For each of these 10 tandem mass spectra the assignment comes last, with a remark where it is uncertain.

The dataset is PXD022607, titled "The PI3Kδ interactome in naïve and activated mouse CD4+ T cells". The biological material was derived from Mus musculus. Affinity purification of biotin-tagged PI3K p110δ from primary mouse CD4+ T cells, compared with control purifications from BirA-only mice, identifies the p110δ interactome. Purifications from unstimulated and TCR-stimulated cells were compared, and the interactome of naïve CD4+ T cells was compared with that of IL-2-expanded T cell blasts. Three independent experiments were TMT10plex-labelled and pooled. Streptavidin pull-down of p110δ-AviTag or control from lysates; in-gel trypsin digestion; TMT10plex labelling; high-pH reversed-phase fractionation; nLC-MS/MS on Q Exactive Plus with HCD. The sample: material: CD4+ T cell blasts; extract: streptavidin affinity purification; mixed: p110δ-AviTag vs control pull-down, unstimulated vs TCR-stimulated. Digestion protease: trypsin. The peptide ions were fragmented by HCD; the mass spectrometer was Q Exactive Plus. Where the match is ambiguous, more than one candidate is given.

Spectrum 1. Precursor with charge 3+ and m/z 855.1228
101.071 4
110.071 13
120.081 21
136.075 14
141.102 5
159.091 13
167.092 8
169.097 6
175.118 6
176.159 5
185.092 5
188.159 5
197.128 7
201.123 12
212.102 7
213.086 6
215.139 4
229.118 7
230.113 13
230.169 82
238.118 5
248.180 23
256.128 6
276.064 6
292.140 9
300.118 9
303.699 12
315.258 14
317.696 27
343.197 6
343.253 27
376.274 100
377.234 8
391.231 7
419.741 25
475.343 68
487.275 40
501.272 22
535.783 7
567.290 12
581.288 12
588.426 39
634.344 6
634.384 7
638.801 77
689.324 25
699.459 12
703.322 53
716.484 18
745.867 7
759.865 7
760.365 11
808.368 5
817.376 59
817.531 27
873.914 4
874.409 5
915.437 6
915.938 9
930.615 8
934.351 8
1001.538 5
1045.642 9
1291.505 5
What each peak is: y1+ +K(tmt) = 376.274, y2+ +V = 475.343, y3+ +L = 588.426, y4+ +Q = 716.484, y5+ +T = 817.531, y6+ +L = 930.615, y7+ +D = 1045.642, b1+ +(tmt)-I = 343.253, b3+ +PH(cam) = 634.384, b3++ = 317.696, b4++ +F = 391.231, b5++ +G = 419.741, b6+ +Y = 1001.538, b6++ = 501.272, b7++ +C(cam) = 581.288, b8++ +D = 638.801, b9++ +E = 703.322, b10++ +I = 759.865, b11++ +D = 817.376, b12++ +L = 873.914, y4-NH3+ = 699.459, b11-H2O++ = 808.368, b13-H2O++ = 915.437, a1+ = 315.258, LT-H2O internal = 197.128, ID-CO internal = 201.123, TQ-H2O internal = 212.102, LT internal = 215.139, ID internal = 229.118, TQ internal = 230.113, C(cam)D internal = 276.064, PH(cam) internal = 292.140, LTQ internal = 343.197, immonium Q = 101.071, immonium H = 110.071, immonium F = 120.081, immonium Y = 136.075, cleaved tag = 230.169, b10++ iso1 = 760.365, b12++ iso1 = 874.409, b13-H2O++ iso1 = 915.938
Top candidate: (tmt)-IPH(cam)FGYC(cam)DEIDLTQLVK(tmt)
Chance of being right: 75%

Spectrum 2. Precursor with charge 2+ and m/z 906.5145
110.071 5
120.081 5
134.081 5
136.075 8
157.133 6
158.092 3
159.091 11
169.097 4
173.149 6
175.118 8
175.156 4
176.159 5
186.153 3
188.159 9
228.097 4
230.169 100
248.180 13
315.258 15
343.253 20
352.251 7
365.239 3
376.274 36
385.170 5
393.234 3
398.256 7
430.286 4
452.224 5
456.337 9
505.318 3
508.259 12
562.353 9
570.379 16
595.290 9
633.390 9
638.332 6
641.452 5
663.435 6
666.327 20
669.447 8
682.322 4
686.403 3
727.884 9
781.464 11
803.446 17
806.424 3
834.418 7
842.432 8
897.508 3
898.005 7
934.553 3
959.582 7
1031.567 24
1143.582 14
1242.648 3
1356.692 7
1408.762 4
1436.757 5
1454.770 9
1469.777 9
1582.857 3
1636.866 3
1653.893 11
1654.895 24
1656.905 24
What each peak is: y1+ +K(tmt) = 376.274, y2+ +E = 505.318, y4+ +LY = 781.464, y7+ +PQD(na) = 1143.582, y8+ +V = 1242.648, y9+ +N = 1356.692, y10+ +L = 1469.777, b1+ +(tmt)-I = 343.253, b2+ +L = 456.337, b3+ +N = 570.379, b4+ +V = 669.447, b7+ +PQD(na) = 1031.567, b10+ +LYE = 1436.757, a1+ = 315.258, a4+ = 641.452, a10+ = 1408.762, p-H2O++ = 897.508, p-NH3++ = 898.005, immonium Y = 136.075, cleaved tag = 230.169
Top candidate: (tmt)-ILNVPQDLYEK(tmt) plus a sodium ion in place of a proton (+21.982 Da), site not determined
Chance of being right: 90%

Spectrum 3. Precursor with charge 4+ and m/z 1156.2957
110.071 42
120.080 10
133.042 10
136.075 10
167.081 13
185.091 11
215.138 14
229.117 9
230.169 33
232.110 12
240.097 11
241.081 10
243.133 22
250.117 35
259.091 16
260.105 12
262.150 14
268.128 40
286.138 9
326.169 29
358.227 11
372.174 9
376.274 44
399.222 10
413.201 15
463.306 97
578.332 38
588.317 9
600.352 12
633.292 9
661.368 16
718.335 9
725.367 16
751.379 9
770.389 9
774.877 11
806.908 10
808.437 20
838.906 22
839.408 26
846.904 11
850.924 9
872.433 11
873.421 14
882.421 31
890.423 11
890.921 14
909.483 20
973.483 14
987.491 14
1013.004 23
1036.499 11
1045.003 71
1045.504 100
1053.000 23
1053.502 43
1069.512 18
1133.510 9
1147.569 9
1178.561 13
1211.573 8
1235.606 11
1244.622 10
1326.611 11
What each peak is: nothing assigned
Top candidate: unidentified

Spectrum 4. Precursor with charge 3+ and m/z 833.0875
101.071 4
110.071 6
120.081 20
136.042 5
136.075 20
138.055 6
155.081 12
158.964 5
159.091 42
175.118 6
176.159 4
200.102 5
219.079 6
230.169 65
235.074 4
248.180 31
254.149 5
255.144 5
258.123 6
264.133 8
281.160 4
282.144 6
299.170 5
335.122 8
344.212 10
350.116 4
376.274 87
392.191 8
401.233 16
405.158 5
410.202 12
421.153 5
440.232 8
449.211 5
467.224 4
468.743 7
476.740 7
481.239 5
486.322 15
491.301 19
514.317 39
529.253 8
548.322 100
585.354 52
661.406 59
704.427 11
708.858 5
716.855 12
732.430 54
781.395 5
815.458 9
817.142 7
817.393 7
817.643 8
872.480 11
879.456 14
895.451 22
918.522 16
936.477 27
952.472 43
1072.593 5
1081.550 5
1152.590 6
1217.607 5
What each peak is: y1+ +K(tmt) = 376.274, y2+ +D = 491.301, y3+ +G = 548.322, y4+ +L = 661.406, y6+ +WA = 918.522, b1+ +(tmt)-N = 344.212, b2+ +G = 401.233, b3+ +I = 514.317, b4+ +A = 585.354, b6+ +FM(diox) = 895.451, b7+ +G = 952.472, y8-CH4SO+ = 1072.593, a3+ = 486.322, GP internal = 155.081, QA internal = 200.102, AM(ox) internal = 219.079, WA internal = 258.123, PPS-H2O internal = 264.133, PPS internal = 282.144, AM(ox)W internal = 405.158, PPSQ internal = 410.202, PPSQA internal = 481.239, immonium Q = 101.071, immonium F = 120.081, immonium W = 159.091, cleaved tag = 230.169
Top candidate: (tmt)-NGIAFM(diox)GPPSQAM(ox)WALGDK(tmt)
Chance of being right: 85%
Calculated monoisotopic mass: 2496.2547 Da | Bond coverage: 11 of 18

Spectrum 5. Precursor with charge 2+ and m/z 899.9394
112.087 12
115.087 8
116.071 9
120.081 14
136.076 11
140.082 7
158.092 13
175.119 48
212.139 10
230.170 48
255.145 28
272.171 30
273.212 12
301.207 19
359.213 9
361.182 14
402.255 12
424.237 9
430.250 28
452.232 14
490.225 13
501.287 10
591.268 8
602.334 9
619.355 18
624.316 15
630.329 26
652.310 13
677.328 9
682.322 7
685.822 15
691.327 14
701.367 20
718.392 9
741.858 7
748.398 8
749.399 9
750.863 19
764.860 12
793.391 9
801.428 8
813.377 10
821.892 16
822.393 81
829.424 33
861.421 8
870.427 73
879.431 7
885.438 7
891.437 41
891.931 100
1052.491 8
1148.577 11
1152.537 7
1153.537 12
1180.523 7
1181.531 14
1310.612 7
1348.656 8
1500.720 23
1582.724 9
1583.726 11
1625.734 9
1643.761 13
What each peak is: y1+ +R = 175.119, y2+ +P = 272.171, y5+ +LSF = 619.355, y6+ +E = 748.398, b1+ +(tmt)-A = 301.207, b2+ +E = 430.250, b3+ +A = 501.287, b4+ +E = 630.329, b5+ +A = 701.367, b6+ +Q = 829.424, b9+ +AE(na)E = 1180.523, y1-NH3+ = 158.092, y2-NH3+ = 255.145, y5-NH3+ = 602.334, y10-NH3+ = 1152.537, a1+ = 273.212, a2+ = 402.255, a6+ = 801.428, p-NH3++ = 891.437, immonium R-NH3 = 112.087, immonium F = 120.081, cleaved tag = 230.170
Top candidate: (tmt)-AEAEAQAEELSFPR and a sodium ion in place of a proton (+21.982 Da), position not fixed by the fragments
Chance of being right: 90%

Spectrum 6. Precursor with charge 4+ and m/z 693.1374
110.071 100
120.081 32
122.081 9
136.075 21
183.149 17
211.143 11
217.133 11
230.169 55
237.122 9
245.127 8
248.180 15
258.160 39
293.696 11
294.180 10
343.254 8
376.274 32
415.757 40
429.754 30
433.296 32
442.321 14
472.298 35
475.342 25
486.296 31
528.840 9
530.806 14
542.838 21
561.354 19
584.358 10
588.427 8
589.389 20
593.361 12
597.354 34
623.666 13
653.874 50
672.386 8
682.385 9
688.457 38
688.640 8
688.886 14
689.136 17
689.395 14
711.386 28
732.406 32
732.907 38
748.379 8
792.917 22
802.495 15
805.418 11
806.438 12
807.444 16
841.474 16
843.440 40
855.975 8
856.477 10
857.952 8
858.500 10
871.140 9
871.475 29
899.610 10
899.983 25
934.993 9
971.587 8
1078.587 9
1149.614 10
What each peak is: nothing assigned
Top candidate: unassigned

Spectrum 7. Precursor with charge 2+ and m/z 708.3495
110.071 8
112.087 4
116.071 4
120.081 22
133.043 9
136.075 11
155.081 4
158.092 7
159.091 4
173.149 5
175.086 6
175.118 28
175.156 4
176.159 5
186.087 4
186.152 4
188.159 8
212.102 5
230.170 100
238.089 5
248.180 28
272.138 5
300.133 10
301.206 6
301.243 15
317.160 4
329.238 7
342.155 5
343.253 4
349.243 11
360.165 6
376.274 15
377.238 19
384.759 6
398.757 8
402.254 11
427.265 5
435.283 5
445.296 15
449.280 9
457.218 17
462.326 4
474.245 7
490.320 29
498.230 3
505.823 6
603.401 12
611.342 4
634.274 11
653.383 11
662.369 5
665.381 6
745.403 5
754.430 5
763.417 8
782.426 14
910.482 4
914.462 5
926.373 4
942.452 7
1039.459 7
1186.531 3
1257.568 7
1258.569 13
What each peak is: y1+ +R = 175.118, y3+ +PW(ox) = 474.245, y4+ +C(cam) = 634.274, y6+ +YE = 926.373, y7+ +L = 1039.459, b1+ +(tmt)-F = 377.238, b2+ +L = 490.320, b3+ +Y = 653.383, b4+ +E = 782.426, b5+ +C(cam) = 942.452, y1-NH3+ = 158.092, y2-NH3+ = 360.165, y3-NH3+ = 457.218, a1+ = 349.243, a2+ = 462.326, a4+ = 754.430, a5+ = 914.462, immonium R-NH3 = 112.087, immonium F = 120.081, immonium C(cam) = 133.043, immonium Y = 136.075, immonium W = 159.091, cleaved tag = 230.170
Top candidate: (tmt)-FLYEC(cam)PW(ox)R
Chance of being right: 75%

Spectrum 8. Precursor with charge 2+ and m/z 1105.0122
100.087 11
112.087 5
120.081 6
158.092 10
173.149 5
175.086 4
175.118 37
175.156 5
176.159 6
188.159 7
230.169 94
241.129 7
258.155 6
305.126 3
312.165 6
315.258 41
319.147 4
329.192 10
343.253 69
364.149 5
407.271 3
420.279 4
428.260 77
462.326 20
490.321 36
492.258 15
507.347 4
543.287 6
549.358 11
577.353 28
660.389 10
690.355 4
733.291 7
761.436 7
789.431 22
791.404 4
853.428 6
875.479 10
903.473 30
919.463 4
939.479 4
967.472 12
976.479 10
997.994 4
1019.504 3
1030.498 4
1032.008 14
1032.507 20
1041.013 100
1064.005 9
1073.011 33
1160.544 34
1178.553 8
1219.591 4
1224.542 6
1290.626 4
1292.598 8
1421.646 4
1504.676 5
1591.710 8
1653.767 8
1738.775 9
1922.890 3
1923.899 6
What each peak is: y1+ +R = 175.118, y4+ +VAM(ox) = 492.258, b1+ +(tmt)-L = 343.253, b2+ +F = 490.321, b3+ +S = 577.353, y1-NH3+ = 158.092, y2-CH4SO+ = 258.155, y2-NH3+ = 305.126, y3-CH4SO+ = 329.192, y4-CH4SO+ = 428.260, y5-CH4SO+ = 543.287, y6-CH4SO+ = 690.355, y7-CH4SO+ = 791.404, y9-CH4SO+ = 919.463, y10-CH4SO+ = 976.479, a1+ = 315.258, a2+ = 462.326, a3+ = 549.358, p-CH4SO++ = 1073.011, TFD internal = 364.149, immonium R-NH3 = 112.087, immonium F = 120.081, cleaved tag = 230.169
Top candidate: (tmt)-LFSM(diox)ENWGGATFDVAM(ox)R
Chance of being right: 35%
Alternatives: (tmt)-LFSMENW(diox)GGATFDVAM(ox)R 5%
The doubt is over which residue is modified.

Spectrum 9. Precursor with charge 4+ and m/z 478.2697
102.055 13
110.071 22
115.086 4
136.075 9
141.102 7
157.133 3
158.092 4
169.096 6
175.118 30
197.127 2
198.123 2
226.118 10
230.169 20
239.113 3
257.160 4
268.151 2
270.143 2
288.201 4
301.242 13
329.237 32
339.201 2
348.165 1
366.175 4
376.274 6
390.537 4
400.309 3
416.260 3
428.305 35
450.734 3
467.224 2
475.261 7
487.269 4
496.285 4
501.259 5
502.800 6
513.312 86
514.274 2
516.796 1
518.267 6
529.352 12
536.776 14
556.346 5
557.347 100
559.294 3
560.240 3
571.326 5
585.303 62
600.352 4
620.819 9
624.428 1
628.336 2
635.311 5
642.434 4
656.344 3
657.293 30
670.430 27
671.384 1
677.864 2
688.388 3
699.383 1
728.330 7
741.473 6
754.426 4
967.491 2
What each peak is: y1+ +R = 175.118, y2+ +L = 288.201, y3+ +Q = 416.260, y4+ +P = 513.312, y4++ = 257.160, y7++ +HLD(na) = 450.734, y8++ +T = 501.259, y9++ +A = 536.776, y10++ +P = 585.303, y10+++ = 390.537, y11++ +A = 620.819, b1+ +(tmt)-V = 329.237, b2+ +V = 428.305, b3+ +E = 557.347, b4+ +I = 670.430, b5+ +A = 741.473, b11++ = 699.383, y1-NH3+ = 158.092, y4-NH3+ = 496.285, a1+ = 301.242, a2+ = 400.309, a3+ = 529.352, a4+ = 642.434, AP-CO internal = 141.102, AP internal = 169.096, PQ-CO internal = 198.123, PQ internal = 226.118, TH internal = 239.113, PAT internal = 270.143, PQL internal = 339.201, PATHLD(na) internal = 657.293, immonium E = 102.055, immonium H = 110.071, cleaved tag = 230.169
Top candidate: (tmt)-VVEIAPATHLDPQLR + a sodium ion in place of a proton (+21.982 Da) (site open)
Chance of being right: 90%

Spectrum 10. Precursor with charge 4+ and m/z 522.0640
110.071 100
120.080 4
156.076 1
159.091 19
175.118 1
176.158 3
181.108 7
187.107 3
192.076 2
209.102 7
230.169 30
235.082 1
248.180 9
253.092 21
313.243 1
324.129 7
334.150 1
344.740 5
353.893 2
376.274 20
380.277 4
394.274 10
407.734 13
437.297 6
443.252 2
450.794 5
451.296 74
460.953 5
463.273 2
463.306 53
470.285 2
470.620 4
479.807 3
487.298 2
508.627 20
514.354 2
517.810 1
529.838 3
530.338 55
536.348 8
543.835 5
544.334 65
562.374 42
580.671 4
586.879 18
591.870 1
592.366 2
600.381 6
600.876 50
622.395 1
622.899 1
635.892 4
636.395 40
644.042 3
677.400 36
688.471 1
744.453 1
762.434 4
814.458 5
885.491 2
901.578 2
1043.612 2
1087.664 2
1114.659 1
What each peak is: y1+ +K(tmt) = 376.274, y2+ +S = 463.306, y3+ +V = 562.374, y4+ +N(deam) = 677.400, y5+ +H = 814.458, y5++ = 407.734, y6+ +A = 885.491, y6++ = 443.252, b2+ +(tmt)-TK(tmt) = 688.471, b2++ = 344.740, b3++ +V = 394.274, b4+ +N = 901.578, b4++ = 451.296, b5+ +W = 1087.664, b5++ = 544.334, b6++ +L = 600.876, b7++ +A = 636.395, b8+++ +H = 470.285, b9++ +N(deam) = 762.434, b9+++ = 508.627, b6-H2O++ = 591.870, b6-NH3++ = 592.366, p-NH3++++ = 517.810, AH-CO internal = 181.108, VS internal = 187.107, AH internal = 209.102, HN(deam) internal = 253.092, AHN(deam) internal = 324.129, immonium H = 110.071, immonium W = 159.091, cleaved tag = 230.169
Top candidate: (tmt)-TK(tmt)VNWLAHN(deam)VSK(tmt)
Chance of being right: 99%
Calculated monoisotopic mass: 2084.2351 Da | Bond coverage: 10 of 11